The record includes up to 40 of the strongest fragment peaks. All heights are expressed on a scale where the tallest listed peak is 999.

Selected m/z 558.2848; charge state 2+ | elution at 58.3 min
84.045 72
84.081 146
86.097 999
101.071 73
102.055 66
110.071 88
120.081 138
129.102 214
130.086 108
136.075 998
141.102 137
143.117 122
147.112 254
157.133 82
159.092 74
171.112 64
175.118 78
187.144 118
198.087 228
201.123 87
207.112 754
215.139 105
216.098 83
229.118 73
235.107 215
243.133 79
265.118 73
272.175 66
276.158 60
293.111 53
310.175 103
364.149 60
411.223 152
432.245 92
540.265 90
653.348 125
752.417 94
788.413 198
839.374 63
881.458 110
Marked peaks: [(147.112, "y1 +K"), (310.175, "y2 +Y"), (411.223, "y3 +T"), (540.265, "y4 +E"), (653.348, "y5 +L"), (752.417, "y6 +V"), (881.458, "y7 +E"), (235.107, "b2 +AY"), (364.149, "b3 +E"), (129.102, "y1-H2O"), (130.086, "y1-NH3"), (207.112, "a2"), (201.123, "int. EV-CO"), (215.139, "int. LE-CO"), (229.118, "int. EV"), (243.133, "int. LE"), (265.118, "int. TY"), (293.111, "int. YE"), (84.045, "Imm-E-H2O"), (84.081, "Imm-K-NH3"), (86.097, "Imm-L/I"), (102.055, "Imm-E"), (136.075, "Imm-Y")]
Possible peptides:
  AYEVLETYK	99%
Mods: none
Chemical formula: C52H78N10O17
Error: +0.4 ppm
Explained intensity: 74%
Cleavages seen: 7 of 8
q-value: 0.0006
Observed mass: 1114.555 Da
Stretches of unproven order: A1-Y2

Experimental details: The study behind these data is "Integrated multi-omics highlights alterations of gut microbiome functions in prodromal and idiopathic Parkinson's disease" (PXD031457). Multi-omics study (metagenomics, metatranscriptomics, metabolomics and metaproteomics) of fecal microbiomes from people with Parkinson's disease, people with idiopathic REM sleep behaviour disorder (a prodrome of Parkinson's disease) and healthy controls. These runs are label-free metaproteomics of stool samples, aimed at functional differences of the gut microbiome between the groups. The peptides come from proteins digested with trypsin. Analysis was carried out on Q Exactive HF.